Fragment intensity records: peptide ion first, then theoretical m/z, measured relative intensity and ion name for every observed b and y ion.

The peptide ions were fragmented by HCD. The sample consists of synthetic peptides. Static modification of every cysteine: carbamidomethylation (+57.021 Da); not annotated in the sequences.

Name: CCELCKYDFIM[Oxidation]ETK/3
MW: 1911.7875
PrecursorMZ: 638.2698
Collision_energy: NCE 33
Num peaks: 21
147.113 549 y(1)+
248.160 749 y(2)+
321.069 669 b(2)+
377.203 210 y(3)+
426.164 60 b(6)++
450.111 999 b(3)+
524.238 679 y(4)+
563.195 509 b(4)+
565.209 220 b(8)++
595.792 260 y(9)++
637.323 490 y(5)+
675.807 400 y(10)++
723.226 210 b(5)+
732.349 230 y(11)++
784.391 559 y(6)+
796.870 210 y(12)++
876.886 190 y(13)++
899.418 749 y(7)+
1062.481 569 y(8)+
1129.411 100 b(8)+
1190.576 150 y(9)+

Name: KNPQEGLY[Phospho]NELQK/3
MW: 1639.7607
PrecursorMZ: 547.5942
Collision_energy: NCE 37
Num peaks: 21
147.113 410 y(1)+
234.632 70 b(4)++
243.145 340 b(2)+
275.171 340 y(2)+
299.153 110 b(5)++
327.664 20 b(6)++
340.198 70 b(3)+
388.255 420 y(3)+
468.257 460 b(4)+
494.231 110 y(7)++
517.298 250 y(4)+
522.742 30 y(8)++
597.299 190 b(5)+
631.341 539 y(5)+
654.321 579 b(6)+
767.405 250 b(7)+
874.371 999 y(6)+
987.455 110 y(7)+
1010.434 60 b(8)+
1044.476 140 y(8)+
1253.520 30 b(10)+

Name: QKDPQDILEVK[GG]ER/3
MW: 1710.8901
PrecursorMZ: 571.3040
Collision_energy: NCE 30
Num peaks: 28
175.119 80 y(1)+
257.161 10 b(2)+
273.653 10 y(3)++
304.162 120 y(2)+
323.188 90 y(4)++
356.667 130 b(6)++
372.188 70 b(3)+
387.709 20 y(5)++
413.209 100 b(7)++
444.251 80 y(6)++
469.241 30 b(4)+
469.751 30 b(8)++
500.793 10 y(7)++
534.272 20 b(9)++
546.299 410 y(3)+
597.299 20 b(5)+
645.368 599 y(4)+
670.862 70 y(10)++
712.326 200 b(6)+
728.376 10 y(11)++
774.410 999 y(5)+
792.423 30 y(12)++
825.410 150 b(7)+
887.495 689 y(6)+
938.494 20 b(8)+
1000.579 50 y(7)+
1067.537 20 b(9)+
1115.605 60 y(8)+

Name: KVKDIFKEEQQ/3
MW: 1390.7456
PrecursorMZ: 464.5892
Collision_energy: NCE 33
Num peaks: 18
147.076 999 y(1)+
228.171 140 b(2)+
236.150 70 b(4)++
275.135 20 y(2)+
292.692 60 b(5)++
356.266 70 b(3)+
366.226 40 b(6)++
430.274 40 b(7)++
471.293 100 b(4)+
494.795 70 b(8)++
559.316 210 b(9)++
584.377 80 b(5)+
623.346 200 b(10)++
661.315 60 y(5)+
731.445 80 b(6)+
808.384 30 y(6)+
859.540 20 b(7)+
988.583 10 b(8)+

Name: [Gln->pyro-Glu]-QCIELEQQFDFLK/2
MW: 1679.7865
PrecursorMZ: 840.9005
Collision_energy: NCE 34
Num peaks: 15
147.113 290 y(1)+
260.197 220 y(2)+
272.070 989 b(2)+
385.154 999 b(3)+
407.265 270 y(3)+
514.197 599 b(4)+
522.292 320 y(4)+
627.281 110 b(5)+
669.361 300 y(5)+
756.323 40 b(6)+
797.419 200 y(6)+
925.478 230 y(7)+
1054.520 410 y(8)+
1167.604 360 y(9)+
1296.647 150 y(10)+

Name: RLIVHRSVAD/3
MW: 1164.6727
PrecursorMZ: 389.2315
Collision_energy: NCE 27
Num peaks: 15
134.045 739 y(1)+
205.082 210 y(2)+
270.192 120 b(2)+
310.206 40 b(5)++
342.675 160 y(6)++
383.277 430 b(3)+
388.256 200 b(6)++
392.209 40 y(7)++
431.772 549 b(7)++
481.306 939 b(8)++
482.345 200 b(4)+
516.825 999 b(9)++
547.283 220 y(5)+
684.342 280 y(6)+
783.411 60 y(7)+

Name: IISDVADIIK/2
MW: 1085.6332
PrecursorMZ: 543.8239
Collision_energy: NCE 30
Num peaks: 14
147.113 20 y(1)+
227.175 250 b(2)+
260.197 30 y(2)+
314.207 20 b(3)+
373.281 50 y(3)+
429.234 10 b(4)+
487.282 10 y(9)++
488.308 30 y(4)+
559.345 70 y(5)+
658.413 90 y(6)+
714.367 40 b(7)+
773.440 70 y(7)+
860.472 999 y(8)+
973.556 110 y(9)+

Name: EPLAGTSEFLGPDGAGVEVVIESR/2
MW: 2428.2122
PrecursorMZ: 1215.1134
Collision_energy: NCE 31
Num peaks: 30
175.119 40 y(1)+
227.103 20 b(2)+
262.151 180 y(2)+
340.187 30 b(3)+
391.194 130 y(3)+
411.224 50 b(4)+
468.245 20 b(5)+
504.278 170 y(4)+
569.293 50 b(6)+
603.346 160 y(5)+
656.325 40 b(7)+
664.346 20 y(13)++
702.414 110 y(6)+
785.368 70 b(8)+
831.457 120 y(7)+
930.525 30 y(8)+
932.436 100 b(9)+
987.547 190 y(9)+
1045.520 50 b(10)+
1058.584 50 y(10)+
1102.542 20 b(11)+
1115.605 390 y(11)+
1230.632 50 y(12)+
1327.685 420 y(13)+
1384.707 999 y(14)+
1497.791 310 y(15)+
1644.859 190 y(16)+
1773.902 50 y(17)+
1860.934 60 y(18)+
1961.981 30 y(19)+

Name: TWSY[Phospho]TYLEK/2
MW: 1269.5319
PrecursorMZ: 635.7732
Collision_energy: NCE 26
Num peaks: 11
147.113 30 y(1)+
276.155 40 y(2)+
288.134 360 b(2)+
389.239 30 y(3)+
492.210 20 y(7)++
552.303 20 y(4)+
585.249 150 y(8)++
653.350 40 y(5)+
896.380 90 y(6)+
983.412 999 y(7)+
1169.491 20 y(8)+

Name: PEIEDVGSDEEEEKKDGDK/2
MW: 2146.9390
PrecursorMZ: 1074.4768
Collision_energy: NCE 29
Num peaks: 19
227.103 909 b(2)+
319.161 400 y(3)+
340.187 420 b(3)+
434.188 340 y(4)+
469.229 320 b(4)+
562.283 330 y(5)+
584.256 999 b(5)+
683.325 230 b(6)+
690.378 240 y(6)+
942.405 120 b(9)+
948.463 160 y(8)+
961.429 380 y(17)++
1001.424 370 b(18)++
1025.950 200 y(18)++
1206.548 210 y(10)+
1321.575 140 y(11)+
1408.607 180 y(12)+
1465.629 739 y(13)+
1679.724 150 y(15)+

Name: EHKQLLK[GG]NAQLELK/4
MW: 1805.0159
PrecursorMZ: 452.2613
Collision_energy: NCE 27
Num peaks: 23
147.113 250 y(1)+
251.665 70 y(4)++
260.197 509 y(2)+
267.109 120 b(2)+
315.695 20 y(5)++
375.219 20 b(6)++
389.239 240 y(3)+
392.888 150 b(9)+++
395.204 30 b(3)+
435.574 30 b(10)+++
496.288 80 b(7)++
502.324 999 y(4)+
529.304 100 y(8)++
553.309 130 b(8)++
559.665 50 y(13)+++
585.846 70 y(9)++
588.828 140 b(9)++
630.382 230 y(5)+
636.346 60 b(5)+
652.857 90 b(10)++
701.419 100 y(6)+
749.430 30 b(6)+
815.462 50 y(7)+

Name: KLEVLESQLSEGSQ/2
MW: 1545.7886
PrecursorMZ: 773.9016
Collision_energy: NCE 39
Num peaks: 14
147.076 999 y(1)+
234.108 360 y(2)+
242.186 60 b(2)+
291.130 110 y(3)+
371.229 120 b(3)+
420.173 30 y(4)+
470.297 120 b(4)+
507.205 30 y(5)+
583.381 110 b(5)+
712.424 130 b(6)+
799.456 70 b(7)+
927.515 120 b(8)+
1040.599 30 b(9)+
1256.673 30 b(11)+

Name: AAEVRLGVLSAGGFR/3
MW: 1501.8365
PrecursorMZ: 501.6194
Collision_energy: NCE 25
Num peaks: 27
143.081 220 b(2)+
175.119 20 y(1)+
254.137 40 y(5)++
272.124 50 b(3)+
297.653 90 y(6)++
322.187 10 y(2)+
349.203 50 b(7)++
354.195 80 y(7)++
379.209 80 y(3)+
398.737 130 b(8)++
436.230 679 y(4)+
455.279 50 b(9)++
498.795 60 b(10)++
507.267 450 y(5)+
527.294 40 b(5)+
566.833 80 y(11)++
594.299 909 y(6)+
616.367 310 y(12)++
640.378 20 b(6)+
680.888 999 y(13)++
697.399 150 b(7)+
707.383 180 y(7)+
716.407 220 y(14)++
796.468 629 b(8)+
806.452 10 y(8)+
909.552 170 b(9)+
996.584 30 b(10)+

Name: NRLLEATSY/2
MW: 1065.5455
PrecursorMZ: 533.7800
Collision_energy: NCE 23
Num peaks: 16
182.081 829 y(1)+
269.113 999 y(2)+
271.151 40 b(2)+
349.203 50 b(6)++
370.161 140 y(3)+
384.235 30 b(3)+
399.727 120 b(7)++
441.198 70 y(4)+
443.243 50 b(8)++
497.319 210 b(4)+
570.241 50 y(5)+
626.362 290 b(5)+
697.399 390 b(6)+
796.409 20 y(7)+
798.447 839 b(7)+
885.479 599 b(8)+